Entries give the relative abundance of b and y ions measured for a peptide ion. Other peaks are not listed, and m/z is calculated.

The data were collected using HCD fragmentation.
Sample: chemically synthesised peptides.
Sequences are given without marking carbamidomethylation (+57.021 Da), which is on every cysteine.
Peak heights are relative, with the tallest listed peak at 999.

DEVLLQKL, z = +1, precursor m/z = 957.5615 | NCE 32
245.077 480 b2
260.197 180 y2
344.145 999 b3
388.255 80 y3
457.229 460 b4
501.340 80 y4
570.313 110 b5
614.424 50 y5
698.372 10 b6
713.492 20 y6

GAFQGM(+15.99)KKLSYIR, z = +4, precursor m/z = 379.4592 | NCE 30
129.066 330 b2
175.119 689 y1
276.134 290 b3
288.203 370 y2
390.242 90 y6++
413.901 70 y10+++
454.290 140 y7++
462.924 310 y11+++
527.807 100 y8++
538.298 839 y4
556.318 999 y9++
620.348 240 y10++
651.382 749 y5
779.477 320 y6
907.572 80 y7

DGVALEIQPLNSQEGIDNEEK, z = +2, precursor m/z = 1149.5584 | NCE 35
147.113 80 y1
173.056 40 b2
272.124 599 b3
276.155 120 y2
343.161 999 b4
405.198 70 y3
456.245 609 b5
519.241 280 y4
585.288 979 b6
634.268 480 y5
698.372 340 b7
736.847 60 y13++
747.352 80 y6
804.373 559 y7
826.430 70 b8
933.416 260 y8
1061.475 50 y9
1148.507 180 y10
1262.550 150 y11
1472.686 490 y13

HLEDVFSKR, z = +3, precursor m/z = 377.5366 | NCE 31
175.119 509 y1
195.627 40 y3++
251.150 519 b2
269.161 170 y4++
303.214 140 y2
318.695 50 y5++
380.193 130 b3
390.246 999 y3
495.220 889 b4
537.314 689 y4
594.288 210 b5
636.383 60 y5
751.410 80 y6
880.452 30 y7

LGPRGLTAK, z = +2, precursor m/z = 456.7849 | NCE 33
147.113 999 y1
171.113 120 b2
218.150 330 y2
319.198 110 y3
348.214 40 b7++
371.732 160 y7++
400.243 280 y8++
424.267 90 b4
481.288 90 b5
489.303 40 y5
594.372 290 b6
695.420 500 b7
742.457 110 y7
766.457 699 b8
799.478 250 y8

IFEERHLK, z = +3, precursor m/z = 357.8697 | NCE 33
147.113 999 y1
260.197 330 y2
261.160 30 b2
277.182 20 y4++
338.177 20 b5++
341.703 200 y5++
397.256 110 y3
406.225 250 y6++
479.759 539 y7++
519.245 140 b4
553.357 200 y4
675.346 20 b5
682.399 539 y5
811.442 589 y6

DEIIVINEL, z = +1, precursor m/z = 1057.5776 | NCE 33
245.077 490 b2
261.145 20 y2
358.161 999 b3
375.187 40 y3
471.245 549 b4
570.313 150 b5
683.397 10 b6
926.483 10 b8

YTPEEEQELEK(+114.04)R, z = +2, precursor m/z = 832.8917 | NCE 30
175.119 40 y1
265.118 60 b2
417.257 90 y2
546.299 70 y3
587.789 20 y8++
652.310 20 y9++
659.383 80 y4
700.836 999 y10++
751.360 70 y11++
788.426 100 y5
916.485 110 y6
1045.527 110 y7
1174.570 140 y8
1303.612 50 y9
1400.665 160 y10

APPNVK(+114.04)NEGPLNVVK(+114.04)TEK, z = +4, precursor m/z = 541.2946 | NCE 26
147.113 60 y1
169.097 330 b2
266.150 20 b3
276.155 30 y2
310.174 30 y4++
359.708 140 y5++
361.203 100 b6++
377.203 190 y3
380.193 70 b4
409.243 50 y6++
418.225 20 b7++
466.264 40 y7++
479.261 200 b5
481.260 30 y12+++
482.746 50 b8++
511.257 60 b9++
559.783 20 b10++
561.972 40 y13+++
571.332 230 y9++
599.843 330 y10++
616.325 120 b11++
619.341 899 y4
633.009 20 y15+++
664.364 120 y11++
665.360 999 y16+++
673.347 330 b12++
697.711 140 y17+++
718.409 739 y5
721.399 250 b6
722.881 210 b13++
817.478 230 y6
835.442 20 b7
842.455 30 y13++
891.989 30 y14++
931.521 230 y7
1021.506 20 b9
1044.605 50 y8
1141.658 30 y9
1198.679 20 y10

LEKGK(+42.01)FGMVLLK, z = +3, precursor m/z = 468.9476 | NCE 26
147.113 140 y1
236.678 10 y4++
243.134 80 b2
260.197 130 y2
299.682 90 b5++
302.199 20 y5++
373.216 30 b6++
373.281 130 y3
401.727 40 b7++
404.243 40 y7++
467.247 50 b8++
472.349 180 y4
516.781 40 b9++
573.323 20 b10++
581.854 549 y10++
598.356 140 b5
603.390 120 y5
646.376 999 y11++
660.411 370 y6
745.424 30 b6
802.446 60 b7
807.480 180 y7
933.486 50 b8
977.585 10 y8
1032.555 60 b9
1034.607 100 y9
1145.639 40 b10